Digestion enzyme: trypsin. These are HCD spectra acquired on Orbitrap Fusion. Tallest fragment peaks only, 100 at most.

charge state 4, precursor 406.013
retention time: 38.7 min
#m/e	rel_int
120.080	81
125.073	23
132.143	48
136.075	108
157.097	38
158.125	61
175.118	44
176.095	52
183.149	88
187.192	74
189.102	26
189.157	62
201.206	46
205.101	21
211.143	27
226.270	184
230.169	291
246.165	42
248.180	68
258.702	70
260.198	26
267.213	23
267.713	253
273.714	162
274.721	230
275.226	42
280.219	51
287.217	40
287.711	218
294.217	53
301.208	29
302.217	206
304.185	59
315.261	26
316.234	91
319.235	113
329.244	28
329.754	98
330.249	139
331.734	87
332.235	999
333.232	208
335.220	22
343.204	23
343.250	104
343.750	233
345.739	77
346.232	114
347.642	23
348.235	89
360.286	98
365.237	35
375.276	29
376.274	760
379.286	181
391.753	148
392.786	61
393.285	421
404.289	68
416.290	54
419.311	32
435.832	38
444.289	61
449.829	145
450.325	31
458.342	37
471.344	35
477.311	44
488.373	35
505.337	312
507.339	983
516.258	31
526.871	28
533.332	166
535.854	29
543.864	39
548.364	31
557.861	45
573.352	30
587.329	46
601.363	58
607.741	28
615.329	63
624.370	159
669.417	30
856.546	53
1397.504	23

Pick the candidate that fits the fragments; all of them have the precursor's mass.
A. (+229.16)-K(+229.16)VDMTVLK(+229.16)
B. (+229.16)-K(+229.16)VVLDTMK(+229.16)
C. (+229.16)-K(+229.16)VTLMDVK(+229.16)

(+229.16)-K(+229.16)VVLDTMK(+229.16), candidate B.

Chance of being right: 99%
Identified fragments:
507.339 → b5^2
376.274 → y1
393.285 → b3^2
230.169 → tag ion
343.750 → b2^2
449.829 → b4^2
294.217 → b1^2
557.861 → b6^2